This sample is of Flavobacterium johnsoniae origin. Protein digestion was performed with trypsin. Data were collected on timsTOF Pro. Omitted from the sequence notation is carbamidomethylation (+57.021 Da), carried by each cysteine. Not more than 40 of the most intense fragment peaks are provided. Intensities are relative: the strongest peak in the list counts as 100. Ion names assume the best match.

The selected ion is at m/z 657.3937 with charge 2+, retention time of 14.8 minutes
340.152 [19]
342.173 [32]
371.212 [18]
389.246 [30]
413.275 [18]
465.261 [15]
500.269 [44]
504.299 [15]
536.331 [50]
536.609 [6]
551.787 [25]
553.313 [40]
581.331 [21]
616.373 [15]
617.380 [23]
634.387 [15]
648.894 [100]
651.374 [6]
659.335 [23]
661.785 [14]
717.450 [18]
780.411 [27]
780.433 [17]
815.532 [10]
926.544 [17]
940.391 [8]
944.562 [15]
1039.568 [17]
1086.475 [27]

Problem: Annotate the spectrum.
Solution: y3+ +NKK = 389.246, y5+ +IN = 616.373, y9++ = 536.331, b4+ = 500.269, b9+ = 1039.568, b5-H2O+ = 581.331, INN internal = 342.173

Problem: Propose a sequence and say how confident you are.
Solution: ELKEVVINNKK [99%]

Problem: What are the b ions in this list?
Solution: b4 and b9.

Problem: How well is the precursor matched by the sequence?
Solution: From the calculated m/z, 657.3930, an error of +1.1 ppm follows.